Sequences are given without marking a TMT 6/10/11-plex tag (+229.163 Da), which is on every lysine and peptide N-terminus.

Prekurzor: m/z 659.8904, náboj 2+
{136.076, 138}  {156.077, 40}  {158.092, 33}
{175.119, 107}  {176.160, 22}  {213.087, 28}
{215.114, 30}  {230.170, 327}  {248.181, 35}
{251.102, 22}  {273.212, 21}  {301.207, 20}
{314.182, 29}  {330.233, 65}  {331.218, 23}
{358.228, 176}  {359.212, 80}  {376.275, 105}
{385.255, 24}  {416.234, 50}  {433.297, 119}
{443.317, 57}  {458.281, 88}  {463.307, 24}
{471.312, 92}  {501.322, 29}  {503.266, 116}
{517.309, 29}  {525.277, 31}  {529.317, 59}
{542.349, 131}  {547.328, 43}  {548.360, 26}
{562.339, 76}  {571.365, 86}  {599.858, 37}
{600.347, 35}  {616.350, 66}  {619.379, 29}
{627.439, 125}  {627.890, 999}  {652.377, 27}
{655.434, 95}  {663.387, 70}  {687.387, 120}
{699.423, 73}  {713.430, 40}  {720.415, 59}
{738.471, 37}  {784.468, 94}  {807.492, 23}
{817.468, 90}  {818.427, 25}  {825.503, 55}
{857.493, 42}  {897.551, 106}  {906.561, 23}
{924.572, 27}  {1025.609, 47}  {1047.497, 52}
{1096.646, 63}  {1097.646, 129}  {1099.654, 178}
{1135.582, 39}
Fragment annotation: p-CH4SO^2+ 627.890, cleaved tag 230.170, b1 358.228, b3 542.349, a4 627.439, y1 175.119, y9-CH4SO 897.551, b4 655.434, y8-CH4SO 784.468, b2 471.312, a1 330.233, a2 443.317, b6-CH4SO 825.503, y7-CH4SO 713.430, b5-CH4SO 738.471, y6-CH4SO 600.347, y1-NH3 158.092, y2-NH3 215.114, y5 517.309, y3-NH3 314.182, b7-CH4SO 924.572
Peptide: QIAIM(+15.99)SVVGR (0.99)
Modifications: oxidation on M5 | Chemical formula: C54[13C]4H104N15[15N]O16S | Theoretical neutral mass: 1317.7641 Da | Precursor mass error: +1.6 ppm | Cleavages seen: 6 of 9 | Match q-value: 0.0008 | Protein: Mitochondrial import receptor subunit TOM40 homolog 1 (Tom40, Q9U4L6) | Location: 227-236 | Observed mass: 1317.766 Da | Residues the ladder does not order: S6-G9

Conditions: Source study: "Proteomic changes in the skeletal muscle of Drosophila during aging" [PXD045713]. Sampled organism(s): Drosophila melanogaster. Digestion of the proteins employed trypsin. Instrument used: Orbitrap Fusion. Fragmentation used: HCD.